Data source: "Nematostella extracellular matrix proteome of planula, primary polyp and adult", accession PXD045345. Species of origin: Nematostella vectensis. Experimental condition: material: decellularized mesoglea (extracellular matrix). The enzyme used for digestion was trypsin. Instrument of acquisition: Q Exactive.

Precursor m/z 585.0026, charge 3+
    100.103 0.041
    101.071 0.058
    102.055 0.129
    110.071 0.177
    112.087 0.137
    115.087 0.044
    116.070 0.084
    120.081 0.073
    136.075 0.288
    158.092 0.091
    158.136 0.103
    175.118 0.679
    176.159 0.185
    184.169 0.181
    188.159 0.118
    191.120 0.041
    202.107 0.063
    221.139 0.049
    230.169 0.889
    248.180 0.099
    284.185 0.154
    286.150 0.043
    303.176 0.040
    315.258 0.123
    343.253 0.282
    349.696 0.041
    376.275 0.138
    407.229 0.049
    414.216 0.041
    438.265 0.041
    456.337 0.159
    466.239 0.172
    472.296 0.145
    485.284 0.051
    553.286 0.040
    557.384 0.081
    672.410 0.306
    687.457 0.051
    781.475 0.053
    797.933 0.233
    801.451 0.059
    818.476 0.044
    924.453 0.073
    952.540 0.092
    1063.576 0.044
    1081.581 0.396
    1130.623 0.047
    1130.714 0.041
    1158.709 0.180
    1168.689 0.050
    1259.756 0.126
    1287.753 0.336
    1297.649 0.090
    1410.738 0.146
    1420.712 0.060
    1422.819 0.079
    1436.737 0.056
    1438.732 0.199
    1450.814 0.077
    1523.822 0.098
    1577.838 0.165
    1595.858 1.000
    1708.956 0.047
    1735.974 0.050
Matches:
  (tmt)-LLTDEK(tmt)EYQR	very high
PTMs: a TMT 6/10/11-plex tag on the N-terminus and a TMT 6/10/11-plex tag on K6 | Formula: C72[13C]8H131N17[15N]2O24 | Theoretical neutral mass: 1751.9823 Da | Precursor error: +2.1 ppm | Matched intensity: 55% | Backbone bonds with an ion: 9 of 9 | Neutral mass: 1751.986 Da | Order not fixed by the main ion series: none
Fragment assignments:
    100.103 0.041 "unknown"
    101.071 0.058 "imm. Q"
    102.055 0.129 "imm. E"
    110.071 0.177 "unknown"
    112.087 0.137 "imm. R-NH3"
    115.087 0.044 "unknown"
    116.070 0.084 "unknown"
    120.081 0.073 "unknown"
    136.075 0.288 "imm. Y"
    158.092 0.091 "y1-NH3"
    158.136 0.103 "unknown"
    175.118 0.679 "y1"
    176.159 0.185 "unknown"
    184.169 0.181 "unknown"
    188.159 0.118 "unknown"
    191.120 0.041 "unknown"
    202.107 0.063 "unknown"
    221.139 0.049 "unknown"
    230.169 0.889 "tag ion"
    248.180 0.099 "unknown"
    284.185 0.154 "unknown"
    286.150 0.043 "y2-NH3"
    303.176 0.040 "y2"
    315.258 0.123 "a1"
    343.253 0.282 "b1"
    349.696 0.041 "unknown"
    376.275 0.138 "unknown"
    407.229 0.049 "unknown"
    414.216 0.041 "unknown"
    438.265 0.041 "unknown"
    456.337 0.159 "b2"
    466.239 0.172 "y3"
    472.296 0.145 "unknown"
    485.284 0.051 "unknown"
    553.286 0.040 "unknown"
    557.384 0.081 "b3"
    672.410 0.306 "b4"
    687.457 0.051 "unknown"
    781.475 0.053 "unknown"
    797.933 0.233 "unknown"
    801.451 0.059 "b5"
    818.476 0.044 "unknown"
    924.453 0.073 "unknown"
    952.540 0.092 "y5"
    1063.576 0.044 "y6-H2O"
    1081.581 0.396 "y6"
    1130.623 0.047 "unknown"
    1130.714 0.041 "a6"
    1158.709 0.180 "b6"
    1168.689 0.050 "unknown"
    1259.756 0.126 "a7"
    1287.753 0.336 "b7"
    1297.649 0.090 "y8"
    1410.738 0.146 "y9"
    1420.712 0.060 "unknown"
    1422.819 0.079 "a8"
    1436.737 0.056 "unknown"
    1438.732 0.199 "unknown"
    1450.814 0.077 "b8"
    1523.822 0.098 "unknown"
    1577.838 0.165 "unknown"
    1595.858 1.000 "unknown"
    1708.956 0.047 "unknown"
    1735.974 0.050 "unknown"